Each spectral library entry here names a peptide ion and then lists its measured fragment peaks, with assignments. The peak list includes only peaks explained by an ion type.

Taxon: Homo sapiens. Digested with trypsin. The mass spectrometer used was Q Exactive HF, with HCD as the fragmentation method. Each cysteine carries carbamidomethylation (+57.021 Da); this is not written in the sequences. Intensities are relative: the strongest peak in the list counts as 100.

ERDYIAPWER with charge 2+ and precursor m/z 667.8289
102.055 : 11 = a1
112.087 : 14 = R-NH3 immonium
136.076 : 37 = Y immonium
158.092 : 11 = y1-NH3
159.092 : 8 = W immonium
175.119 : 100 = y1
256.144 : 10 = internal-PW-CO
269.124 : 28 = b2-NH3
284.139 : 12 = internal-PW
286.151 : 17 = b2
287.135 : 7 = y2-NH3
304.161 : 17 = y2
384.151 : 13 = b3-NH3
401.177 : 24 = b3
413.179 : 8 = internal-PWE
547.212 : 9 = b4-NH3
564.243 : 8 = b4
570.268 : 18 = y4-NH3
587.296 : 35 = y4
594.793 : 11 = y9-NH3 2+
603.306 : 65 = y9 2+
658.330 : 45 = y5
658.822 : 63 = prec-H2O 2+
659.323 : 73 = prec-H2O 2+ M+1
677.323 : 14 = b5
720.370 : 15 = a6
748.363 : 48 = b6
771.413 : 20 = y6
934.477 : 31 = y7
1003.498 : 13 = a8
1031.487 : 14 = b8
1049.506 : 29 = y8
1132.534 : 14 = a9
1160.530 : 19 = b9
Confidence: 99%

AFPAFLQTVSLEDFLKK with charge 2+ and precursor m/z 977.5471
141.103 : 17 = internal-PA-CO
147.113 : 6 = y1
169.097 : 62 = internal-PA
191.118 : 23 = a2
201.124 : 6 = internal-TV
219.113 : 16 = b2
242.186 : 27 = internal-LK
275.208 : 17 = y2
316.165 : 100 = b3
376.187 : 6 = internal-DFL
387.202 : 24 = b4
388.291 : 13 = y3
429.251 : 28 = internal-PAFL
506.277 : 6 = a5
534.273 : 12 = b5
535.361 : 21 = y4
647.354 : 11 = b6
650.387 : 15 = y5
779.427 : 13 = y6
868.488 : 38 = y15 2+
868.986 : 54 = y15 2+ M+1
892.516 : 10 = y7
979.545 : 73 = y8
1078.625 : 30 = y9
1179.661 : 63 = y10
1290.699 : 25 = y11-NH3
1307.718 : 50 = y11
1420.807 : 41 = y12
1567.870 : 17 = y13
1735.965 : 15 = y15
Confidence: 90%

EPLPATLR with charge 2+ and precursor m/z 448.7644
70.066 : 50 = P immonium
74.061 : 3 = T immonium
84.045 : 6 = E-H2O immonium
86.097 : 100 = L/I immonium
102.055 : 4 = a1
141.102 : 6 = internal-PA-CO
158.092 : 3 = y1-NH3
169.097 : 5 = internal-PA
175.119 : 18 = y1
183.149 : 6 = internal-PL-CO
199.107 : 4 = a2
209.092 : 13 = b2-H2O
211.145 : 2 = internal-PL
215.140 : 2 = internal-TL
227.103 : 2 = b2
270.144 : 2 = internal-PAT
270.170 : 4 = y5-H2O 2+
271.176 : 2 = y2-NH3
279.174 : 40 = y5 2+
288.202 : 4 = y2
389.251 : 11 = y3
460.288 : 17 = y4
540.316 : 3 = y5-NH3
557.340 : 44 = y5
670.427 : 5 = y6
Confidence: 99%

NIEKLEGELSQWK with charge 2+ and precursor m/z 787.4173
129.102 : 69 = y1-H2O
130.087 : 14 = y1-NH3
147.113 : 19 = y1
159.092 : 41 = W immonium
200.139 : 100 = a2
228.134 : 59 = b2
240.134 : 40 = internal-EK-H2O
258.145 : 20 = internal-EK
333.192 : 33 = y2
340.149 : 5 = b3-NH3
357.178 : 25 = b3
444.225 : 7 = y3-NH3
548.280 : 25 = y4
580.347 : 5 = b5-H2O
598.358 : 7 = b5
609.328 : 17 = y10 2+
661.368 : 23 = y5
673.850 : 14 = y11 2+
778.413 : 7 = prec-H2O 2+
847.430 : 44 = y7
913.467 : 12 = b8
976.471 : 49 = y8
1089.557 : 61 = y9
1217.657 : 35 = y10
1346.694 : 24 = y11
Confidence: 99%

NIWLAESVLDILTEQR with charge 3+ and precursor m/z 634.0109
159.091 : 21 = W immonium
175.119 : 17 = y1
200.139 : 76 = a2
228.134 : 15 = b2
229.118 : 19 = internal-LD
272.177 : 18 = internal-IW-CO
300.169 : 14 = internal-IW
303.176 : 21 = y2
414.213 : 26 = b3
527.295 : 20 = b4
533.269 : 100 = y4
646.350 : 81 = y5
759.435 : 50 = y6
874.465 : 78 = y7
987.559 : 22 = y8
Confidence: 99%